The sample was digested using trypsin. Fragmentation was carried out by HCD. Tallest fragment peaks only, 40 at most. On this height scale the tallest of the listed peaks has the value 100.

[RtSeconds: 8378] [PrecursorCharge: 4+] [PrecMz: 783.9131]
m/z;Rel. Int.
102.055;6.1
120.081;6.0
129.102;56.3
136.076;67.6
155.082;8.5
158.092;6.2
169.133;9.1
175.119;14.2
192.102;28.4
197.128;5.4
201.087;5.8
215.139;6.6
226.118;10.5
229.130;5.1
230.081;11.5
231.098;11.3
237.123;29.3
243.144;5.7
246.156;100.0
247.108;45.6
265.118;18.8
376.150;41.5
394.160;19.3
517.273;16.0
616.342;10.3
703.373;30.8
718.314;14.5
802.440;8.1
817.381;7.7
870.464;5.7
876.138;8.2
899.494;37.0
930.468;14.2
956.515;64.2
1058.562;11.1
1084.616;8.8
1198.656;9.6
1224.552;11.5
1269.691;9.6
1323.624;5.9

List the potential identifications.
YTELPYGREDVLKEAVANKGPVSVGVDAR (almost certain)

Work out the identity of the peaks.
- 102.055: imm. E
- 136.076: imm. Y
- 155.082: int. GP
- 158.092: y1-17
- 169.133: int. PV-28
- 175.119: y1
- 197.128: int. PV
- 201.087: int. EA
- 229.130: y2-17
- 231.098: int. TE
- 237.123: a2
- 243.144: int. NK
- 246.156: y2
- 247.108: b2-18
- 265.118: b2
- 376.150: b3-18
- 394.160: b3
- 517.273: y5
- 616.342: y6
- 703.373: y7
- 718.314: int. PYGRED
- 802.440: y8
- 876.138: y25^3+
- 899.494: y9
- 956.515: y10
- 1084.616: y11
- 1198.656: y12
- 1224.552: b10
- 1269.691: y13
- 1323.624: b11

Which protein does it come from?
Cathepsin S (CTSS, P25774), residues 227 to 255.

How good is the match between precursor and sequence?
The calculated m/z comes out at 783.9136, for an error of -0.6 ppm.